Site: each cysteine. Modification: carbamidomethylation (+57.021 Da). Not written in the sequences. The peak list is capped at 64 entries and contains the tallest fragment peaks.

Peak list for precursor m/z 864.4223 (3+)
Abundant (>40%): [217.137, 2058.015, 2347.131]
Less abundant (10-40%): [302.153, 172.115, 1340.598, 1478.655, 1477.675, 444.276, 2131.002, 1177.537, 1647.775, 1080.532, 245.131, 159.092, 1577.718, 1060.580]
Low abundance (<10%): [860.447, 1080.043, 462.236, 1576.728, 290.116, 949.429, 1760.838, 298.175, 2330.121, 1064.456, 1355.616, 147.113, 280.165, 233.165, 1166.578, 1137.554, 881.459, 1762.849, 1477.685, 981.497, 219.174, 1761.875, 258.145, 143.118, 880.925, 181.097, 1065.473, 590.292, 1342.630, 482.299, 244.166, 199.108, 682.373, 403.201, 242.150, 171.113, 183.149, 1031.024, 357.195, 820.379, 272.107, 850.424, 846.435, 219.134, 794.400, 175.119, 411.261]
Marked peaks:
  147.113 y1
  462.236 y3
  590.292 y4
  820.379 y6
  949.429 y7
  1064.456 y8
  1177.537 y9
  1340.598 y10
  1477.675 y11
  1576.728 y12
  1647.775 y13
  1760.838 y14
  880.925 y14 2+
  2058.015 y17
  1080.043 y18 2+
  2347.131 y20
  245.131 b2
  302.153 b3
  258.145 y2-H2O
  2330.121 y20-NH3
  217.137 a2
  143.118 internal-IG-CO
  171.113 internal-IG
  181.097 internal-TP-H2O
  199.108 internal-TP
  272.107 internal-GMT-H2O
  280.165 internal-PTV-H2O
  290.116 internal-GMT
  298.175 internal-PTV
  403.201 internal-IGMT
  411.261 internal-PTVI
  482.299 internal-PTVIA
  159.092 immonium W
Ranked matches: {"MIGMTPTVIAVHYLDETEQWEK": "99%"}
Modifications: none
Elemental formula: C116H179N27O36S2
Calculated mass: 2590.2447 Da
Protein match: Complement C3 (C3, P01024)
Location: 1015-1036
Precursor neutral mass: 2590.245 Da
Termini: one end was not made by the enzyme

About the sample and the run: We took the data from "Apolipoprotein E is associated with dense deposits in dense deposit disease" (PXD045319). Species: Homo sapiens. Conditions of this sample: material: laser-microdissected glomeruli (FFPE kidney biopsy); clinical group: C3 glomerulonephritis. Proteins were cut into peptides with trypsin.